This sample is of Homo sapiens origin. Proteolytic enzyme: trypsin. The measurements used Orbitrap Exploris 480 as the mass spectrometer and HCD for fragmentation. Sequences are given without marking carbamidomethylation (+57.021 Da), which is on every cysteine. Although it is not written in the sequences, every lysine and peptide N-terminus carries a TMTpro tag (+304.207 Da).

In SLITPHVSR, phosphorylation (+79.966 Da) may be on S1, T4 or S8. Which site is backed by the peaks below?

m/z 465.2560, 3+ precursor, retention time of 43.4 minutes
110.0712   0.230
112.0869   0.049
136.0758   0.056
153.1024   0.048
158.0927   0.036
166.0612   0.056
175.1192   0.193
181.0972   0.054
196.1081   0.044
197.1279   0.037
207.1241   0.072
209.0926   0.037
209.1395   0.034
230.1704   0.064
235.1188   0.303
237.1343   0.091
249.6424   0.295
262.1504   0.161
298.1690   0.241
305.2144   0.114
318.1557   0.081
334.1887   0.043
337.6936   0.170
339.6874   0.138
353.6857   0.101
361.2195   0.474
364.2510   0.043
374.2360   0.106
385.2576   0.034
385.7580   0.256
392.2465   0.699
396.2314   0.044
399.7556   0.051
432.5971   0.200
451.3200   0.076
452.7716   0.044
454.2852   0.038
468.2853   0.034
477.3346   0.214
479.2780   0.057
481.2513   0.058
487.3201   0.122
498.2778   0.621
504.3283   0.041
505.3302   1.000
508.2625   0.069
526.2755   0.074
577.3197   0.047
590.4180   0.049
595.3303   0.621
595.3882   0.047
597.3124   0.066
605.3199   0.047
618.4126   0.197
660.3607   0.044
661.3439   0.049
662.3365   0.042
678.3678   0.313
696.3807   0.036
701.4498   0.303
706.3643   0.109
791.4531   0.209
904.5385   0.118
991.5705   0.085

The signal assigned to b1 at 392.2465, b2 at 505.3302 and b3 at 618.4126 is compatible with T4 and not with S1. Looking at y3 at 361.2195, y4 at 498.2778 and y5 at 595.3303, the match is with T4, not with S8. The peptide is SLIT(ph)PHVSR; the site is T4.

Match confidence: 0.99
What each peak is:
immonium H 110.07
immonium R-NH3 112.09
y1-NH3 158.09
y1 175.12
PH-CO internal 207.12
HV-CO internal 209.14
PH internal 235.12
HV internal 237.13
y4^2+ 249.64
y2 262.15
y5^2+ 298.17
intact tag 305.21
PHV internal 334.19
y6-H3PO4^2+ 339.69
y3 361.22
a1 364.25
b1 392.25
y7-H3PO4^2+ 396.23
parent-H3PO4^3+ 432.60
y8-H3PO4^2+ 452.77
b6-H3PO4^2+ 468.29
a2 477.33
y4-NH3 481.25
b2-H2O 487.32
y4 498.28
b2 505.33
y5-H2O 577.32
a3 590.42
y5 595.33
b3 618.41
y6-H3PO4 678.37
b4-H3PO4 701.45
y7-H3PO4 791.45
y8-H3PO4 904.54